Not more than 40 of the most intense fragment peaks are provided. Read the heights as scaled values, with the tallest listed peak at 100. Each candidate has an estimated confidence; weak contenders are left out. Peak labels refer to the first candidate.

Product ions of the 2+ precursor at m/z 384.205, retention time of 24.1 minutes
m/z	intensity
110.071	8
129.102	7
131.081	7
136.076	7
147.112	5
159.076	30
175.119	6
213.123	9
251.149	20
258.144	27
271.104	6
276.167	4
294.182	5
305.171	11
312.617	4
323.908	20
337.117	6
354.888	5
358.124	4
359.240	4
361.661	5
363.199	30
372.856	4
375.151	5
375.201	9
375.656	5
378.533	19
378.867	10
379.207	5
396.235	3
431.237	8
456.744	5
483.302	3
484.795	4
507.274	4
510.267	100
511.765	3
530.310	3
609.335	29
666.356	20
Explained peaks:
y1 +R 175.119
y2 +T 276.167
y3 +S 363.199
y4 +F 510.267
y5 +V 609.335
y5^2 305.171
y6 +G 666.356
b2 +TG 159.076
b3 +V 258.144
a2 131.081
prec-H2O^2 375.201
Assignment: TGVFSTR, 99%
PTMs: none
Molecular formula: C33H54N10O11
Intensity explained: 58%
Bond coverage: 6 of 6
Precursor neutral mass: 766.395 Da

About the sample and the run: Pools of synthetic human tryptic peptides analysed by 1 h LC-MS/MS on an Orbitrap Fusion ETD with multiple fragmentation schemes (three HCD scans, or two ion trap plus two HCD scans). Experimental condition: run type: standard. The data were collected using HCD fragmentation. No biological sample was used; the peptides were synthesised.